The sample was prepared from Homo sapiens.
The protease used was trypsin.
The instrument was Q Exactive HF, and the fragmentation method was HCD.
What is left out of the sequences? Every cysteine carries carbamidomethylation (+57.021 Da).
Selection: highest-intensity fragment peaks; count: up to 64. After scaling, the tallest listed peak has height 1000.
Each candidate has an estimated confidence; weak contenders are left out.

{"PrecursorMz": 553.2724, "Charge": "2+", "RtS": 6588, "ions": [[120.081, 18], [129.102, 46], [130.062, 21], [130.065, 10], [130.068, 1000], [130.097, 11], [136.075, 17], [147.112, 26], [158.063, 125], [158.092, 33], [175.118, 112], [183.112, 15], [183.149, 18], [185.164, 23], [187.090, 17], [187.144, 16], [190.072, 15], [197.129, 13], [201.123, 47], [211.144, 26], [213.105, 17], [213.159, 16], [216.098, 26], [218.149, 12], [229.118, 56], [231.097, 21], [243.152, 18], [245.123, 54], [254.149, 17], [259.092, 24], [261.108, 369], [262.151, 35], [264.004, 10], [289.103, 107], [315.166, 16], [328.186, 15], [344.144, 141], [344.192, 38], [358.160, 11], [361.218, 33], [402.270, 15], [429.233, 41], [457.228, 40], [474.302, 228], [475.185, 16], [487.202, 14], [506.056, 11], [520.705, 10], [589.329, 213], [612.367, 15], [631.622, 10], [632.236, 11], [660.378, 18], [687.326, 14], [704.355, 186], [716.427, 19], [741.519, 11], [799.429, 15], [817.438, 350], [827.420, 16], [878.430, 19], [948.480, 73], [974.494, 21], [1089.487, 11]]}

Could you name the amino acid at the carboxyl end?
Arginine (R)

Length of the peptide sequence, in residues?
Residues: 9.

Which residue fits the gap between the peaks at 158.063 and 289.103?
The interval measures 131.040 and matches methionine (M), residue mass 131.040.

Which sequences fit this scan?
[+26.0157]-MMLDDIVSR
Confidence: probable, 90%

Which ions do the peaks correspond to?
175.118 → y1
262.151 → y2
361.218 → y3
474.302 → y4
589.329 → y5
704.355 → y6
817.438 → y7
948.480 → y8
158.063 → b1
289.103 → b2
632.236 → b5
158.092 → y1-NH3
245.123 → y2-NH3
344.192 → y3-NH3
687.326 → y6-NH3
799.429 → y7-H2O
130.068 → a1
261.108 → a2
185.164 → internal IV-CO
201.123 → internal LD-CO
213.159 → internal IV
229.118 → internal LD
328.186 → internal DIV
344.144 → internal LDD
457.228 → internal LDDI
475.185 → internal MLDD

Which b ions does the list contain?
b1, b2 and b5.